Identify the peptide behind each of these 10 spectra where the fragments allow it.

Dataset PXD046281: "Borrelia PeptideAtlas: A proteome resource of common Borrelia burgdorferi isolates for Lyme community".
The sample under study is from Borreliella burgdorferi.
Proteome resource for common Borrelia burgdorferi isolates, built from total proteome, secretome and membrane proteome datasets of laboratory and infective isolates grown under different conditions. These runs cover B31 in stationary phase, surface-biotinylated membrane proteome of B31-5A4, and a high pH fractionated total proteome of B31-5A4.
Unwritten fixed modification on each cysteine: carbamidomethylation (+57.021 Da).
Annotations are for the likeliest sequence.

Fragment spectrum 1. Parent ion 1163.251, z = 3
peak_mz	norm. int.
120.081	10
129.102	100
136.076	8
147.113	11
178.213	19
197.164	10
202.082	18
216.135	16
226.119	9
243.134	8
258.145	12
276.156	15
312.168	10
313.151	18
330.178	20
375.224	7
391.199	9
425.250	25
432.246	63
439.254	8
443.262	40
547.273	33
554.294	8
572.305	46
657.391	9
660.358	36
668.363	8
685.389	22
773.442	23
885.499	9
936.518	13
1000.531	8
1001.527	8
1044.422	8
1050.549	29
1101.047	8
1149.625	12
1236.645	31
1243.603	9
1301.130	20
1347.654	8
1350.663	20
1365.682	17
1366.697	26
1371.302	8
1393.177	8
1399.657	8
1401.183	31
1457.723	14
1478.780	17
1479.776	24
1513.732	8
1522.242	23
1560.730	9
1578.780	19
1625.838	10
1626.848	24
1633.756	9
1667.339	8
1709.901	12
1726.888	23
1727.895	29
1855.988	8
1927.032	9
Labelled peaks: no ion series assigned
Plausible peptides: unassigned
Observed mass: 3486.731 Da

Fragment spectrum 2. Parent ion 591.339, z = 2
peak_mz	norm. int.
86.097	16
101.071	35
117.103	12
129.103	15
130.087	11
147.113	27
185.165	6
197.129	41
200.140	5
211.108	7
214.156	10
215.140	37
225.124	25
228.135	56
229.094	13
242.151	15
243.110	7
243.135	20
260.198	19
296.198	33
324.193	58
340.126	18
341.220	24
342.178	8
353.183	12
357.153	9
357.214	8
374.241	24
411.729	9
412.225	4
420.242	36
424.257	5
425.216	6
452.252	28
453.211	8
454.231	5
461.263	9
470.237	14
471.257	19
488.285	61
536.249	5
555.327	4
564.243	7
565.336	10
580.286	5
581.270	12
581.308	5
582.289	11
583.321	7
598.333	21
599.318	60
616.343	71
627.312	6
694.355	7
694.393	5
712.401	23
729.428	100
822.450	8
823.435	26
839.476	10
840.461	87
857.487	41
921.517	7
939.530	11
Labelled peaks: 147.113 y1 +K, 260.198 y2 +L, 374.241 y3 +N, 488.285 y4 +N, 616.343 y5 +Q, 729.428 y6 +L, 857.487 y7 +Q, 225.124 b2 +[-18.0106]-EL, 324.193 b3 +V, 452.252 b4 +Q, 565.336 b5 +L, 129.103 y1-H2O, 130.087 y1-NH3, 357.214 y3-NH3, 471.257 y4-NH3, 599.318 y5-NH3, 712.401 y6-NH3, 840.461 y7-NH3, 939.530 y8-NH3, 197.129 a2, 296.198 a3, 424.257 a4, 200.140 internal-VQ-CO, 214.156 internal-QL-CO, 228.135 internal-VQ, 229.094 internal-NN, 242.151 internal-QL, 243.110 internal-QN, 341.220 internal-LVQ, 342.178 internal-NNL, 357.153 internal-QNN, 470.237 internal-LQNN, 86.097 imm(L/I), 101.071 imm(Q)
Plausible peptides:
- [-18.0106]-ELVQLQNNLK as its M+1 isotope (prob. 99%)
PTMs: cyclisation to pyroglutamate on the N-terminus
Observed mass: 1180.663 Da (M+1 peak)

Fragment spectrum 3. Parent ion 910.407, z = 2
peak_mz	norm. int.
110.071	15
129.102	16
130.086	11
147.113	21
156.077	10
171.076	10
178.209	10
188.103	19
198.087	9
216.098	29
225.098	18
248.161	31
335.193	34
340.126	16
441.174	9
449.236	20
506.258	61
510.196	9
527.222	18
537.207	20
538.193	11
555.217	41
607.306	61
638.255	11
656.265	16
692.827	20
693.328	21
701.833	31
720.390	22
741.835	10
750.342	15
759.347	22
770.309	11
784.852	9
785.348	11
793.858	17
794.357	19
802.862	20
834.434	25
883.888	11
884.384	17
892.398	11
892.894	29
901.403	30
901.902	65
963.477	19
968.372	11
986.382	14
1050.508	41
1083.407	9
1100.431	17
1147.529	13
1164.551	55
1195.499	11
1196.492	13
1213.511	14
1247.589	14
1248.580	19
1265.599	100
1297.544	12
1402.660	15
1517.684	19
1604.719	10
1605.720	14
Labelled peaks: 147.113 y1 +K, 248.161 y2 +T, 335.193 y3 +S, 449.236 y4 +N, 506.258 y5 +G, 607.306 y6 +T, 720.390 y7 +L, 834.434 y8 +N, 963.477 y9 +E, 1050.508 y10 +S, 1164.551 y11 +N, 1265.599 y12 +T, 1402.660 y13 +H, 701.833 y13^2, 1517.684 y14 +N[+0.9840], 759.347 y14^2, 1604.719 y15 +S, 802.862 y15^2, 216.098 b2 +NT, 555.217 b5 +SN[+0.9840]H, 656.265 b6 +T, 770.309 b7 +N, 986.382 b9 +SE, 1100.431 b10 +N, 1213.511 b11 +L, 129.102 y1-H2O, 130.086 y1-NH3, 1147.529 y11-NH3, 1247.589 y12-H2O, 1248.580 y12-NH3, 692.827 y13-H2O^2, 750.342 y14-H2O^2, 793.858 y15-H2O^2, 794.357 y15-NH3^2, 198.087 b2-H2O, 537.207 b5-H2O, 538.193 b5-NH3, 638.255 b6-H2O, 968.372 b9-H2O, 1083.407 b10-NH3, 1195.499 b11-H2O, 1196.492 b11-NH3, 188.103 a2, 527.222 a5, 901.403 parent-H2O^2, 901.902 parent-NH3^2, 340.126 internal-SN[+0.9840]H, 441.174 internal-TSN[+0.9840]H, 110.071 imm(H), 693.328 y13-H2O^2 isotope, 1605.720 y15 isotope
Plausible peptides:
- NTSN[+0.9840]HTNSENLTGNSTK (prob. 99%)
PTMs: deamidation on N4
Observed mass: 1818.799 Da

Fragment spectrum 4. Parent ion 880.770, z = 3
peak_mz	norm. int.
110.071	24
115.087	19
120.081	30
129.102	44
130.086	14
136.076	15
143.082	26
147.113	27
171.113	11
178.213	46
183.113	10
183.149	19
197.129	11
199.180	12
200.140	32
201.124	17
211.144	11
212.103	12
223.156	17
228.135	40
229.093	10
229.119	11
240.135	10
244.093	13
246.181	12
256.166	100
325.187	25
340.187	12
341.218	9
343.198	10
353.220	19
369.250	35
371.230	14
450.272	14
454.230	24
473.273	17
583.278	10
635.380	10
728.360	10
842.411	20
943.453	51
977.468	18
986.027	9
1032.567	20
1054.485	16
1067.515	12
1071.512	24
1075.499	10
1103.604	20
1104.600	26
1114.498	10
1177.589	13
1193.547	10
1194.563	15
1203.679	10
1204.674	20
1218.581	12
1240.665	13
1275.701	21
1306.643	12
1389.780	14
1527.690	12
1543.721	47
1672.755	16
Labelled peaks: 147.113 y1 +K, 246.181 y2 +V, 197.129 y3^2 +F, 450.272 y4 +G, 728.360 y6 +YD, 842.411 y7 +N, 943.453 y8 +T, 1071.512 y9 +Q, 1218.581 y10 +F, 1543.721 y13 +PNN, 1672.755 y14 +E, 129.102 y1-H2O, 130.086 y1-NH3, 1054.485 y9-NH3, 325.187 internal-PIN, 454.230 internal-PINE, 120.081 imm(F), 136.076 imm(Y)
Plausible peptides:
- [+42.0106]-VIISTSPINEPNNFQTNYDGFVK as its M+1 isotope (prob. 75%)
- [+42.0106]-VIISTSPIN[+0.9840]EPNNFQTNYDGFVK (prob. 10%)
The extra dalton could be deamidation or an isotope peak.
Observed mass: 2639.288 Da (M+1 peak)

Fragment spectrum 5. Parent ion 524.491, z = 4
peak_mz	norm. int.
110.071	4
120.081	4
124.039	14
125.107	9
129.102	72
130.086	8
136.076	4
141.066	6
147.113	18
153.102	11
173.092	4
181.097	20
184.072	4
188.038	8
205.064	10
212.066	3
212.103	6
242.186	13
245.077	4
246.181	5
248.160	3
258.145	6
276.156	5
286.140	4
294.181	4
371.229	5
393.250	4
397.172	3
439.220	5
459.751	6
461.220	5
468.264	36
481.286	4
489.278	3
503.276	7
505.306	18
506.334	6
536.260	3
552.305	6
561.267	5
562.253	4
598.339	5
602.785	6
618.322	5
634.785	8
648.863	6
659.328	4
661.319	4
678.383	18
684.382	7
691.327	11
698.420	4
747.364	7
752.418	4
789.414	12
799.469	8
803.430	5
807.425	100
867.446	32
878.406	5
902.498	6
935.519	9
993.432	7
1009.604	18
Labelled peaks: no ion series assigned
Plausible peptides: no reliable match
Observed mass: 2093.935 Da

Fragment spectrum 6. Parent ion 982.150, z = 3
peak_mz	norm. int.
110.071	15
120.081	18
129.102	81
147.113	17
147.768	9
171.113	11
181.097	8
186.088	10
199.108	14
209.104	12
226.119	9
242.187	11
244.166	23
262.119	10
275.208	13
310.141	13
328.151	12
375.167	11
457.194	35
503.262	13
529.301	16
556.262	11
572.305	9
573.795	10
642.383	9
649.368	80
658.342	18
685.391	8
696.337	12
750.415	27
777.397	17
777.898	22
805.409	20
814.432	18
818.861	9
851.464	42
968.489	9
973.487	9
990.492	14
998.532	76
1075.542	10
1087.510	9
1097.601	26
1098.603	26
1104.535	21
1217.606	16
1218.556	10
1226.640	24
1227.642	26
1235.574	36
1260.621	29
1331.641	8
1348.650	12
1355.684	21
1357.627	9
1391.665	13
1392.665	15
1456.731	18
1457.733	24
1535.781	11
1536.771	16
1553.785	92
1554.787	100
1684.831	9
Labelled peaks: 147.113 y1 +K, 275.208 y2 +K, 649.368 y5 +PNY, 750.415 y6 +T, 851.464 y7 +T, 998.532 y8 +F, 1097.601 y9 +V, 1226.640 y10 +E, 1355.684 y11 +E, 1456.731 y12 +T, 1553.785 y13 +P, 777.397 y13^2, 1684.831 y14 +M, 171.113 b3^2 +[+42.0106]-IKG, 1075.542 b9, 573.795 b10^2 +A, 1260.621 b11 +N, 1391.665 b12 +M, 696.337 b12^2, 129.102 y1-H2O, 1535.781 y13-H2O, 1536.771 y13-NH3, 181.097 internal-PT-H2O, 186.088 internal-AN, 199.108 internal-PT, 310.141 internal-PTE-H2O, 328.151 internal-PTE, 375.167 internal-PNY, 457.194 internal-PTEE, 503.262 internal-PNYK, 556.262 internal-PTEEV, 120.081 imm(F), 777.898 y13^2 isotope, 1098.603 y9 isotope, 1227.642 y10 isotope, 1392.665 b12 isotope, 1457.733 y12 isotope, 1554.787 y13 isotope
Plausible peptides:
- [+42.0106]-IKGTEIEFN[+0.9840]ANMPTEEVFTTPNYKK (prob. 95%)
PTMs: acetylation on the N-terminus and deamidation on N9
Observed mass: 2943.428 Da

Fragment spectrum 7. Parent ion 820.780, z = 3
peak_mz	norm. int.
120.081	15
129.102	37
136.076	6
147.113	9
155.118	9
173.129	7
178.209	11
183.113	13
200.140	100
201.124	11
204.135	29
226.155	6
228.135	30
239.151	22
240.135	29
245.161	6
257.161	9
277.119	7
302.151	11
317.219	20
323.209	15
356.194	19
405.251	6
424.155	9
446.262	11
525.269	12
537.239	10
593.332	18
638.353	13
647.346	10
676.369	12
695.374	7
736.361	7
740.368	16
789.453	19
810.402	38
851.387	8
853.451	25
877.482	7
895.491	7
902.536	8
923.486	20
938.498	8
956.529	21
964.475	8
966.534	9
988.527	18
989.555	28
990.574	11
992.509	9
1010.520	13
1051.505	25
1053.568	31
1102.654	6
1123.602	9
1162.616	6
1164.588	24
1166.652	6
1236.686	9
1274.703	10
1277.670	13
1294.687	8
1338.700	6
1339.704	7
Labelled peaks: 147.113 y1 +K, 204.135 y2 +G, 317.219 y3 +I, 446.262 y4 +E, 593.332 y5 +F, 740.368 y6 +M[+15.9949], 853.451 y7 +L, 966.534 y8 +I, 1053.568 y9 +S, 1166.652 y10 +I, 1338.700 y12 +GD, 988.527 y18^2, 228.135 b2 +NI, 356.194 b3 +Q, 647.346 b12^2, 129.102 y1-H2O, 676.369 y6-CH4SO, 789.453 y7-CH4SO, 902.536 y8-CH4SO, 1102.654 y10-CH4SO, 1274.703 y12-CH4SO, 956.529 y18-CH4SO^2, 695.374 b13-NH3^2, 200.140 a2, 173.129 internal-IS-CO, 183.113 internal-IS-H2O, 201.124 internal-IS, 226.155 internal-KP, 257.161 internal-QK, 277.119 internal-FE, 323.209 internal-KPP, 424.155 internal-M[+15.9949]FE, 525.269 internal-PPKSD, 537.239 internal-LM[+15.9949]FE, 638.353 internal-PPKSDL, 120.081 imm(F), 1339.704 y12 isotope
Plausible peptides:
- NIQKPPKSDLGDISILM[+15.9949]FEIGK as its M+1 isotope (prob. 99%)
PTMs: oxidation on M17
Observed mass: 2459.318 Da (M+1 peak)

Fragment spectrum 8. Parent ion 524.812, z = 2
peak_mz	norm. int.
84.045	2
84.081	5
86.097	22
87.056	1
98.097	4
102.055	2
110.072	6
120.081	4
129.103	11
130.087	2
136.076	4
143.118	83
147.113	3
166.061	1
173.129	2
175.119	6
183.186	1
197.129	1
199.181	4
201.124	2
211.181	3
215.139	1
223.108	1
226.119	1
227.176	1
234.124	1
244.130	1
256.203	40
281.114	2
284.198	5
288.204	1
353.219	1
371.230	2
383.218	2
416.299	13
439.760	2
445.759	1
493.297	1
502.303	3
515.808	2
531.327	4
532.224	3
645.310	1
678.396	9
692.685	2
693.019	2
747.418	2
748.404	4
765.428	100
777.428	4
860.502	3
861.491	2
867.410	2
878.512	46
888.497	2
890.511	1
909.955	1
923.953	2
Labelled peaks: 175.119 y1 +R, 678.396 y5, 765.428 y6 +S, 383.218 y6^2, 878.512 y7 +L, 439.760 y7^2, 284.198 b2 +[+42.0106]-KL, 371.230 b3 +S, 747.418 y6-H2O, 748.404 y6-NH3, 860.502 y7-H2O, 861.491 y7-NH3, 353.219 b3-H2O, 143.118 a1, 256.203 a2, 515.808 parent-H2O^2, 173.129 internal-LS-CO, 201.124 internal-LS, 244.130 internal-KN[+0.9840], 84.081 imm(K-NH3), 86.097 imm(L/I), 120.081 imm(F)
Plausible peptides:
- [+42.0106]-KLSIFKN[+0.9840]R (prob. 95%)
PTMs: acetylation on the N-terminus and deamidation on N7
Observed mass: 1047.609 Da

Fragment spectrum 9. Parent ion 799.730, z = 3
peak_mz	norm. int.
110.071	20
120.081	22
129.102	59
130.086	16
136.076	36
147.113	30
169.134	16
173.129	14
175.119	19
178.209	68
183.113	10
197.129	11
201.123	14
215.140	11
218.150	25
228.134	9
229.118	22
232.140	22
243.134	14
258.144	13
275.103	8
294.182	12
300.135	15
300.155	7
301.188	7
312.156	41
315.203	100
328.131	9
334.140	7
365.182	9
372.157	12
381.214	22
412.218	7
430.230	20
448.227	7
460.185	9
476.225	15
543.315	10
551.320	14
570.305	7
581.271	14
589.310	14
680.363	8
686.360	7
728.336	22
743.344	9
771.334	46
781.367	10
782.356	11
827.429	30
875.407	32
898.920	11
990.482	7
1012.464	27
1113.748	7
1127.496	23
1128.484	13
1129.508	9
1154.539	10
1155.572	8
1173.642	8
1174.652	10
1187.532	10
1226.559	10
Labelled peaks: no ion series assigned
Plausible peptides: unassigned
Observed mass: 2396.168 Da

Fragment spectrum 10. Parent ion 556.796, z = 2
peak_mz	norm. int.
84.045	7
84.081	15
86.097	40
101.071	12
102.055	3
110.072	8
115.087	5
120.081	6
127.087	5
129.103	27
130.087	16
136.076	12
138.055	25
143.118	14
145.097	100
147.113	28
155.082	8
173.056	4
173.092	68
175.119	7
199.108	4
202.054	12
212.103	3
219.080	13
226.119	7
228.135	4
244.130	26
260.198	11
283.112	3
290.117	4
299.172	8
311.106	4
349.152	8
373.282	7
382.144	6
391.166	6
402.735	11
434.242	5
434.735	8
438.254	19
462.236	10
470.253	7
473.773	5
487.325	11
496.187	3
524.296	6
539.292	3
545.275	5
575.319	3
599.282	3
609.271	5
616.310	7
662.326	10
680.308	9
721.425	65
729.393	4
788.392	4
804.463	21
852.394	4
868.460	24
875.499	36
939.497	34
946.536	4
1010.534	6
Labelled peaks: 147.113 y1 +K, 260.198 y2 +I, 373.282 y3 +L, 487.325 y4 +N, 721.425 y6 +YA, 868.460 y7 +M[+15.9949], 434.735 y7^2, 939.497 y8 +A, 470.253 y8^2, 1010.534 y9 +A, 173.092 b2 +TA, 244.130 b3 +A, 391.166 b4 +M[+15.9949], 852.394 b8, 129.103 y1-H2O, 130.087 y1-NH3, 804.463 y7-CH4SO, 402.735 y7-CH4SO^2, 875.499 y8-CH4SO, 438.254 y8-CH4SO^2, 946.536 y9-CH4SO, 155.082 b2-H2O, 226.119 b3-H2O, 788.392 b8-CH4SO, 145.097 a2, 524.296 parent-CH4SO^2, 219.080 internal-AM[+15.9949], 228.135 internal-NL, 283.112 internal-M[+15.9949]Y-CO, 290.117 internal-AAM[+15.9949], 299.172 internal-ANL, 311.106 internal-M[+15.9949]Y, 349.152 internal-YAN, 382.144 internal-AM[+15.9949]Y, 462.236 internal-YANL, 496.187 internal-M[+15.9949]YAN, 84.081 imm(K-NH3), 86.097 imm(L/I), 136.076 imm(Y)
Plausible peptides:
- TAAM[+15.9949]YANLIK as its M+1 isotope (prob. 99%)
PTMs: oxidation on M4
Observed mass: 1111.577 Da (M+1 peak)